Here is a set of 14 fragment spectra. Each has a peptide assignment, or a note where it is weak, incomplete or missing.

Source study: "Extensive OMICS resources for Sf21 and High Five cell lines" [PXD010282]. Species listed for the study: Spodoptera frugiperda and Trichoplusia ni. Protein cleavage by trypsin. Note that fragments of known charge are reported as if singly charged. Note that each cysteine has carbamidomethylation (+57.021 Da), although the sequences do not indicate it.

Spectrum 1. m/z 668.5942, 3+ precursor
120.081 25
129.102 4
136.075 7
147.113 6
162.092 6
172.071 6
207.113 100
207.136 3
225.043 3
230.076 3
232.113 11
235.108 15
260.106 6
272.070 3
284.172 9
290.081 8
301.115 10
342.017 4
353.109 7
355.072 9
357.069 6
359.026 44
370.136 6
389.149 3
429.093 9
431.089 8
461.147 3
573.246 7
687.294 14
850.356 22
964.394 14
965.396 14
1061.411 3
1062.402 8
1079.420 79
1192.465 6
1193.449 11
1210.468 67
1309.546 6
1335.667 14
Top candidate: SFGNECVMN[+0.9840]NYNCEHK 70%; or SFGNECVMNN[+0.9840]YNCEHK 30%
Too few site-determining ions to place the modification firmly.
Organism: Trichoplusia ni
Assigned peaks for the first candidate:
  207.113 y3^2
  1079.420 y8
  1210.468 y9
  120.081 immonium F
  850.356 y6
  235.108 b2
  687.294 y5
  965.396 y7 M+1
  964.394 y7
  232.113 int CV-CO
  1193.449 y9-NH3
  301.115 int GNE
  284.172 y2
  290.081 int EC
  1062.402 y8-NH3
  573.246 y4
  136.075 immonium Y
  1309.546 y10
  147.113 y1
  172.071 int GN
  1192.465 y9-H2O
  260.106 int CV
  129.102 y1-H2O
  389.149 b4-NH3
  1061.411 y8-H2O
  461.147 int GNEC
  272.070 int EC-H2O
  230.076 int N[+0.9840]N

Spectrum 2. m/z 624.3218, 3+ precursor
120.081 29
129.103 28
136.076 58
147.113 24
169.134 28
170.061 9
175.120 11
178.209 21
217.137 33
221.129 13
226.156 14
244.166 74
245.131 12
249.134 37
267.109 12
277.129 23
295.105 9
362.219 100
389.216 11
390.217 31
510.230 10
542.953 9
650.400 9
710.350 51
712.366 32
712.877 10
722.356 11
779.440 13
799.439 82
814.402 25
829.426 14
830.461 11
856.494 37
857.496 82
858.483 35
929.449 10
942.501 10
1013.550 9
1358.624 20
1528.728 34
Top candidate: LMEHSLFAYEHLGVPK 99%
Monoisotopic mass: 1869.9447 Da; Organism: Trichoplusia ni
Assigned peaks:
  244.166 y2
  136.076 immonium Y
  1528.728 b13
  217.137 a2
  120.081 immonium F
  129.103 y1-H2O
  814.402 b14^2
  147.113 y1
  1358.624 b11
  226.156 y2-H2O
  779.440 y7
  245.131 b2
  942.501 y8
  929.449 b8
  650.400 y6
  1013.550 y9

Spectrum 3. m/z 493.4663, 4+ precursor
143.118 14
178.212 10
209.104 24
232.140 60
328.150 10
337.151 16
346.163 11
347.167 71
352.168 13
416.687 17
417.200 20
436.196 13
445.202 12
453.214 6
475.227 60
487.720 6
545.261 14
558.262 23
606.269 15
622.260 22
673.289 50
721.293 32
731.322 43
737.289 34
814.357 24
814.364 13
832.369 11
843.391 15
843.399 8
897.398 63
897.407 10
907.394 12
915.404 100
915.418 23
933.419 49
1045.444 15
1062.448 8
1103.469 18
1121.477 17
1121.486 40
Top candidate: AHHAQGETTMGLDM[+15.9949]QN[+0.9840]GR 98%
Monoisotopic mass: 1969.8371 Da
Assigned peaks:
  915.404 b9-H2O
  347.167 y3
  232.140 y2
  475.227 y4
  673.289 y6-CH4SO
  933.419 b9
  731.322 b7
  737.289 y6
  209.104 b2
  814.357 b8-H2O
  558.262 y5-CH4SO
  622.260 y5
  417.200 b4
  1103.469 b11-H2O
  416.687 b8^2
  1121.477 b11
  545.261 b5
  907.394 y8
  346.163 b3
  832.369 b8
  328.150 b3-H2O
  843.399 y8-CH4SO

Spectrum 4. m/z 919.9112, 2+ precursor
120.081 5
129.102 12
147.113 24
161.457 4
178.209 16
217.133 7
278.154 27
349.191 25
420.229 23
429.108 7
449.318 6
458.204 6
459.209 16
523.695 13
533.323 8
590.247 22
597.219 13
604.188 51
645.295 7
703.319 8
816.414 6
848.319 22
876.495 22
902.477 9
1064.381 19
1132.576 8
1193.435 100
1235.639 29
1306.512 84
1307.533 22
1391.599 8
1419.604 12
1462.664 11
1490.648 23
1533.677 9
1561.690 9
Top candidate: M[+15.9949]EDT[-18.0106]EPFSEELLAAMK 30%; or M[+15.9949]ED[-18.0106]TEPFSEELLAAMK 30%; or M[+15.9949]E[-18.0106]DTEPFSEELLAAMK 15%; or M[+15.9949]EDTE[-18.0106]PFSEELLAAMK 15%
Too few site-determining ions to place the modification firmly.
Assigned peaks for the first candidate:
  1193.435 b10
  1306.512 b11
  604.188 b5
  1235.639 y11
  278.154 y2
  349.191 y3
  147.113 y1
  1490.648 b13
  420.229 y4
  848.319 b7
  590.247 int PFSEE
  1064.381 b9
  459.209 int SEEL
  1419.604 b12
  129.102 y1-H2O
  1561.690 b14
  1533.677 a14
  1391.599 a12
  120.081 immonium F

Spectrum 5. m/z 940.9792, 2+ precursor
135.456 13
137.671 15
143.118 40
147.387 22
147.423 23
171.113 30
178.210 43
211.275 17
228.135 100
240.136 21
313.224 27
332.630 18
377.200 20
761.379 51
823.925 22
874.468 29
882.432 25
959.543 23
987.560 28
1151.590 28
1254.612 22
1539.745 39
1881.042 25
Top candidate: AVGITGACYLIDNGQSIK at M+1 90%
Monoisotopic mass: 1878.9509 Da; Organism: Trichoplusia ni
Assigned peaks:
  228.135 b3
  761.379 y7
  143.118 a2
  1539.745 y14
  171.113 b2
  874.468 y8
  987.560 y9

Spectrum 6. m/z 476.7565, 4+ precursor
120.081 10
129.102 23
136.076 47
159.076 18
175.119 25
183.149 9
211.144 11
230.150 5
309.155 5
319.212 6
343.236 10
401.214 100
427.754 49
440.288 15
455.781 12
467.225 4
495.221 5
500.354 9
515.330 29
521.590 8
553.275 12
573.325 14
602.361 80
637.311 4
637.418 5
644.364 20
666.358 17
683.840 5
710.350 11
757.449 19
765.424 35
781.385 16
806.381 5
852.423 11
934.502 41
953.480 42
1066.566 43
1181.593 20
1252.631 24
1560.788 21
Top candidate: TKLPPNADLSRPPDPER at M+1 99%
Monoisotopic mass: 1901.9959 Da
Assigned peaks:
  401.214 y3
  1066.566 y9
  953.480 y8
  175.119 y1
  1252.631 y11
  1560.788 y14
  1181.593 y10
  440.288 b4
  710.350 y6
  343.236 b3
  230.150 b2
  309.155 int PPN
  495.221 int PPNAD
  683.840 y12^2

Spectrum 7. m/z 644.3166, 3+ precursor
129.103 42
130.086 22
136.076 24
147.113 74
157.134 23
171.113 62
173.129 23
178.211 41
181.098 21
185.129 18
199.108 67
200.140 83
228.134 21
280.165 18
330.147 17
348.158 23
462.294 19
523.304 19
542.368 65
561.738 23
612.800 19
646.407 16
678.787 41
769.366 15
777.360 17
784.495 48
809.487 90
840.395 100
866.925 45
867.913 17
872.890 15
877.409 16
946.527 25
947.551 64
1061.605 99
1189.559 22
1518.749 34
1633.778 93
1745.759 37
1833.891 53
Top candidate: PTVDNDEDVHYAITTIK 99%
Monoisotopic mass: 1929.9320 Da; Organism: Trichoplusia ni
Assigned peaks:
  1633.778 y14
  809.487 y7
  147.113 y1
  199.108 b2
  171.113 a2
  1833.891 y16
  866.925 y15^2
  129.103 y1-H2O
  678.787 b12^2
  1518.749 y13
  946.527 y8
  136.076 immonium Y
  561.738 b10^2
  157.134 int AI-CO
  130.086 y1-NH3
  181.098 b2-H2O
  462.294 y4
  523.304 y9^2
  280.165 b3-H2O
  185.129 int AI
  646.407 y6

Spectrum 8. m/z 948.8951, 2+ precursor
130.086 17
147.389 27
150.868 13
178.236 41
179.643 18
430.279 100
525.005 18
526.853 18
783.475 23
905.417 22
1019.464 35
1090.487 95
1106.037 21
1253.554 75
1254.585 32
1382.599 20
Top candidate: NDGPMEYANACEN[+0.9840]AIAR 90%
Monoisotopic mass: 1895.7778 Da; Organism: Trichoplusia ni
Assigned peaks:
  430.279 y4
  1090.487 y10
  1253.554 y11
  1019.464 y9
  905.417 y8
  1382.599 y12

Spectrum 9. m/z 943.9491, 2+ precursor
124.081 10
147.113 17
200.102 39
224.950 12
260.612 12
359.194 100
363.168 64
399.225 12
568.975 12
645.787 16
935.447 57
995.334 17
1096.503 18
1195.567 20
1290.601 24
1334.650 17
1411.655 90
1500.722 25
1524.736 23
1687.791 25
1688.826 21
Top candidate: QAYLSEVMNPYPLPDK + a sodium ion in place of a proton (+21.982 Da) (site open) 40%; or another sequence or form 60%
Assigned peaks:
  1411.655 y12
  363.168 b3
  935.447 prec-NH3^2
  200.102 b2
  1687.791 y14
  1524.736 y13
  1195.567 y10
  1096.503 y9
  147.113 y1

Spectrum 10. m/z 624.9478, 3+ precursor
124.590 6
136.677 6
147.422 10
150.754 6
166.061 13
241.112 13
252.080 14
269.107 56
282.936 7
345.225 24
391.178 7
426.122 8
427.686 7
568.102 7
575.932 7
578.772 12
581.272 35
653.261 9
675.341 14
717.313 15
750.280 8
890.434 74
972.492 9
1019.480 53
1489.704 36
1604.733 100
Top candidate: MHN[+0.9840]GLYHESQTNDLGR 85%; or another sequence or form 15%
Monoisotopic mass: 1871.8221 Da; Organism: Trichoplusia ni
Assigned peaks:
  1604.733 y14
  890.434 y8
  269.107 b2
  1019.480 y9
  1489.704 y13
  581.272 y15^3
  345.225 y3
  675.341 y6
  241.112 a2
  578.772 y10^2
  427.686 b7^2

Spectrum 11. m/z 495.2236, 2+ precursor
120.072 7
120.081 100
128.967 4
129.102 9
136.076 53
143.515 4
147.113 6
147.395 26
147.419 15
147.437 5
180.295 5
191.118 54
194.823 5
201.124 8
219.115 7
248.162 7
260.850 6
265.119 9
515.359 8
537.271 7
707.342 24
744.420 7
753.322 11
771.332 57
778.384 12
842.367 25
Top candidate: FASM[+15.9949]SW[+15.9949]TK 75%; or another sequence or form 25%
Assigned peaks:
  120.081 immonium F
  771.332 y6
  191.118 a2
  842.367 y7
  707.342 y6-CH4SO
  753.322 y6-H2O
  129.102 y1-H2O
  537.271 y4
  219.115 b2
  248.162 y2
  147.113 y1

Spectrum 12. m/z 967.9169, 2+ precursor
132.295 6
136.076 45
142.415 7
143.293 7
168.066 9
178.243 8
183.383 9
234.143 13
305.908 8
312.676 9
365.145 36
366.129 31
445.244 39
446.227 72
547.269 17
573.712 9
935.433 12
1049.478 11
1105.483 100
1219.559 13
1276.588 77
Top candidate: YSNMYGIGDCINTPN[+0.9840]SK 85%; or another sequence or form 15%
Monoisotopic mass: 1933.8186 Da; Organism: Trichoplusia ni
Assigned peaks:
  1276.588 y12
  446.227 y4
  136.076 immonium Y
  365.145 b3
  547.269 y5
  1219.559 y11
  234.143 y2
  1049.478 y9

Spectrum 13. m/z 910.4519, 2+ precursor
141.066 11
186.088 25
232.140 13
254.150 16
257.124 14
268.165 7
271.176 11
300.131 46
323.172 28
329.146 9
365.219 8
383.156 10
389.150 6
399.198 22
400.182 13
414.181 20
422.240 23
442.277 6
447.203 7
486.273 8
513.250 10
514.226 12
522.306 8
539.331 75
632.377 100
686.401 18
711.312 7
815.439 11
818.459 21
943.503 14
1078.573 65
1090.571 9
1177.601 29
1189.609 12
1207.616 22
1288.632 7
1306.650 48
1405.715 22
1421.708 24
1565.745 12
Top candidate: [+43.0058]-AANVDVEPYWPGLFAK 85%; or another sequence or form 15%
Monoisotopic mass: 1818.8941 Da
Assigned peaks:
  632.377 y6
  1078.573 y9
  300.131 b3
  186.088 b2
  1421.708 y12
  1207.616 y10
  399.198 b4
  818.459 y7
  400.182 int ANVD
  514.226 b5
  1189.609 y10-H2O
  329.146 int NVD
  365.219 y3
  486.273 int PGLFA
  447.203 int PYW
  268.165 int PGL

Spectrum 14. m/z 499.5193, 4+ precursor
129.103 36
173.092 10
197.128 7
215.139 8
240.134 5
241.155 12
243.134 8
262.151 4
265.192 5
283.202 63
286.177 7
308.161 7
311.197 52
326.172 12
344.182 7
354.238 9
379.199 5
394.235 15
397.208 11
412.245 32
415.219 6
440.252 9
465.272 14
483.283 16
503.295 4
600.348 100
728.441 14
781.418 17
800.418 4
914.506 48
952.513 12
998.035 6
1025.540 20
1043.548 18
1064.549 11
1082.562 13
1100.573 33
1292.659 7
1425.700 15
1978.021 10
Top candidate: KLTN[-17.0265]LDNLGEGEKPQLSR 25%; or KLTNLDN[-17.0265]LGEGEKPQLSR 10%; or another sequence or form 65%
Too few site-determining ions to place the modification firmly.
Assigned peaks for the first candidate:
  600.348 y5
  914.506 y8
  1100.573 y10
  1025.540 y9-H2O
  1043.548 y9
  1425.700 y13-NH3
  728.441 y6
  1082.562 y10-H2O
  326.172 b6-NH3^2
  952.513 b9
  440.252 b4
  215.139 int LT
  197.128 int LT-H2O
  998.035 prec^2
  262.151 y2
  503.295 y4